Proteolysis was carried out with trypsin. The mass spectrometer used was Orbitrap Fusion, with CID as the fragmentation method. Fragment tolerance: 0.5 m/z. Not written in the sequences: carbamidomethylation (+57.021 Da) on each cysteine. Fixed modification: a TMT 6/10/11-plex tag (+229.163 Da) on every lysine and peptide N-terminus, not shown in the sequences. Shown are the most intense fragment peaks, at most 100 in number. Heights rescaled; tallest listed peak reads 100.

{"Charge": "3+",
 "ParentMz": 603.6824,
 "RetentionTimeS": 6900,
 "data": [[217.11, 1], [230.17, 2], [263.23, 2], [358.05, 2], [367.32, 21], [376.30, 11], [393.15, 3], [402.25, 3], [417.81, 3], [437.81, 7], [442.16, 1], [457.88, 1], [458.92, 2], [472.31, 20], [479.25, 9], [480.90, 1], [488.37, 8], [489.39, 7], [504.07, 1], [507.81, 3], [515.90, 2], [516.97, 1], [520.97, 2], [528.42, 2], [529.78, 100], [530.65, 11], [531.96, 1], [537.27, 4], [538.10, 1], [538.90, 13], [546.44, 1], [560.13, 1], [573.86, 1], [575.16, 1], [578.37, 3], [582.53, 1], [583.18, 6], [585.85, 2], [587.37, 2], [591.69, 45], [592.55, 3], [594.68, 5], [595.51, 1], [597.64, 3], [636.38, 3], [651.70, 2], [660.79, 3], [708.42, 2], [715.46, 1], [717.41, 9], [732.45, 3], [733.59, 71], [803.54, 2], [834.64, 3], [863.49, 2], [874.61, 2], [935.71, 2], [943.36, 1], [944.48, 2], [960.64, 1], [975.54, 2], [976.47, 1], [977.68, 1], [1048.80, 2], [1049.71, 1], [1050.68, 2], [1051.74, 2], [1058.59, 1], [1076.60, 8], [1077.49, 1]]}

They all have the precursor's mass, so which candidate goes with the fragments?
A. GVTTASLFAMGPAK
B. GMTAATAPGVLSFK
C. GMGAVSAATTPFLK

C = GMGAVSAATTPFLK. Looking at matched b and y ions, we get 6 for A, 5 for B and 17 for C.

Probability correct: 99%
Peaks accounted for: y(4)²⁺ (367.32) | y(1) (376.30) | b(7)²⁺ (402.25) | y(5)²⁺ (417.81) | b(8)²⁺ (437.81) | y(2)-NH3 (472.31) | b(9)-H2O²⁺ (479.25) | b(9)²⁺ (488.37) | b(10)-H2O²⁺ (529.78) | b(10)²⁺ (538.90) | b(11)-H2O²⁺ (578.37) | y(3) (636.38) | b(12)²⁺ (660.79) | b(13)²⁺ (717.41) | b(6) (732.45) | y(4) (733.59) | b(7) (803.54) | y(5) (834.64) | y(6) (935.71) | b(9) (975.54) | b(9)+i (976.47) | b(10) (1076.60) | b(10)+i (1077.49)